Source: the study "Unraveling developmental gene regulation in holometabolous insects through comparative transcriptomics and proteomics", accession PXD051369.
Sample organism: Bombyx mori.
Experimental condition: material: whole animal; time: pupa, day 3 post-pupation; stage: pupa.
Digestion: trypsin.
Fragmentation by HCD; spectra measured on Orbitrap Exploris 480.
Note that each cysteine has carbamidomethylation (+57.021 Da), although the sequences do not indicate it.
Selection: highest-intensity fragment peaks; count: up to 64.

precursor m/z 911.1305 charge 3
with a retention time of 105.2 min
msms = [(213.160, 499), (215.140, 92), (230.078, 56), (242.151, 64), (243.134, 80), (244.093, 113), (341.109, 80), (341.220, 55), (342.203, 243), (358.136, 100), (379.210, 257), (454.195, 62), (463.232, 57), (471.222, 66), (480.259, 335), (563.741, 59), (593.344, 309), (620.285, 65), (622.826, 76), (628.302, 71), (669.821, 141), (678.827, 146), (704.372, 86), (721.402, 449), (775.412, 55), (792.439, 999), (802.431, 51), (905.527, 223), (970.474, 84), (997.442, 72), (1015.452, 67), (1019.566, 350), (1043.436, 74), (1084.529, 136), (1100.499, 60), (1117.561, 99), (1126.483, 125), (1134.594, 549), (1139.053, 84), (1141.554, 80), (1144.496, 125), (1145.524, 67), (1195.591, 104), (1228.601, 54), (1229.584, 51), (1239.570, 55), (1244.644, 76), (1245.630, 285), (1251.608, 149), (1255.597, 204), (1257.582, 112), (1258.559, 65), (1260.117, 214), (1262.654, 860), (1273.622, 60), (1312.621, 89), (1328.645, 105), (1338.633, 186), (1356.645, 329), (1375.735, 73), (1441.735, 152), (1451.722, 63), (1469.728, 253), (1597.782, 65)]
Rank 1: VIELNERDDGNTIQDNLAQLTGFR
Confidence: secure
Modified residues: none | Chemical formula: C115H187N35O42 | Monoisotopic mass: 2730.3573 Da | Matched intensity: 86% | Species: Bombyx mori | Precursor neutral mass: 2730.370 Da
What each peak is:
792.44	y7
1262.65	y11
1134.59	y10
213.16	b2
721.40	y6
1019.57	y9
480.26	y4
1356.65	b12
593.34	y5
1245.63	y11-NH3
379.21	y3
1469.73	b13
342.20	b3
905.53	y8
1260.12	y22²⁺
1255.60	b11
1338.63	b12-H2O
1441.74	a13
1251.61	y22-NH3²⁺
678.83	b12²⁺
669.82	b12-H2O²⁺
1084.53	b9
244.09	internal NE
1328.65	a12
1195.59	y21²⁺
358.14	internal QDN
1117.56	y10-NH3
215.14	internal TI
704.37	y6-NH3
1139.05	y20²⁺
970.47	b17²⁺
1141.55	b10
243.13	internal IE
1244.64	y11-H2O
622.83	y11-H2O²⁺
1375.74	y12
628.30	b11²⁺
471.22	internal IQDN
1597.78	b14
242.15	internal IQ
1451.72	b13-H2O
463.23	y4-NH3
230.08	internal DN
775.41	y7-NH3